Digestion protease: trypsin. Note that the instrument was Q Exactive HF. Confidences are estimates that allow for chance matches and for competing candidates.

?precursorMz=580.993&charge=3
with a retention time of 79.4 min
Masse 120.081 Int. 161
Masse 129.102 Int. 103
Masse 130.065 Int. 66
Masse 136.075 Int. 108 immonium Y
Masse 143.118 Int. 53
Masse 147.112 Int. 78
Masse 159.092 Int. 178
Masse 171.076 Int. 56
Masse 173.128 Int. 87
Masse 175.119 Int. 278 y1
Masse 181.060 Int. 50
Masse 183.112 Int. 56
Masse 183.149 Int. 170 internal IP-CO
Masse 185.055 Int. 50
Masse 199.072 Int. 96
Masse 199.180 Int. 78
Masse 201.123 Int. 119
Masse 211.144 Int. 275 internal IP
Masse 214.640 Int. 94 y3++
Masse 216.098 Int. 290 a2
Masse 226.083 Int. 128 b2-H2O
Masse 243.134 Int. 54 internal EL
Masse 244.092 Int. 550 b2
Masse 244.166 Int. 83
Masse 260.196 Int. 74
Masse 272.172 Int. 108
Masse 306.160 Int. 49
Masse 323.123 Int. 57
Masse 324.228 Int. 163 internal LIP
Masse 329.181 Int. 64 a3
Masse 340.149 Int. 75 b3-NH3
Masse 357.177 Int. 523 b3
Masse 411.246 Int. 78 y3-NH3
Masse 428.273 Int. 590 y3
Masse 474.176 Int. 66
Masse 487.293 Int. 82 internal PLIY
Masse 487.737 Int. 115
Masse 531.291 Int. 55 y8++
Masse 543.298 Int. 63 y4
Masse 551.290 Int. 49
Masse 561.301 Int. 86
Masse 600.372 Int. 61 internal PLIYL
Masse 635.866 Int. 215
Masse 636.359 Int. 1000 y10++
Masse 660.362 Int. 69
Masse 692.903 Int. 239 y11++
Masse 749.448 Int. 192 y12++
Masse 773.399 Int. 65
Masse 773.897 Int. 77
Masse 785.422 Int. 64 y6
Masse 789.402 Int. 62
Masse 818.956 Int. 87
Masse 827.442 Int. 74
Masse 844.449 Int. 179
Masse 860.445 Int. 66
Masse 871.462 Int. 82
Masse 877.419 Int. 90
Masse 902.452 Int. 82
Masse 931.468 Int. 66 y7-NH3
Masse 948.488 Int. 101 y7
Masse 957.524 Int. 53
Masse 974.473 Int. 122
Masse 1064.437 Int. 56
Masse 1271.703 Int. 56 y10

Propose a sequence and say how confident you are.
1. NELIPLIYLEN[+0.9840]PRR 0.99

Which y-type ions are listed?
y1, y3, y4, y6, y7, y8, y10, y11 and y12.

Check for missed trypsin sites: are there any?
1 left uncut: after R13.

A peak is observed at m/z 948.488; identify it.
m/z 948.488 = y7; the last 7 residues (YLENPRR), charge 1+.

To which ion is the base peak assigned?
What appears at m/z 636.359 is y10++, namely the last 10 residues (PLIYLENPRR), charge 2+.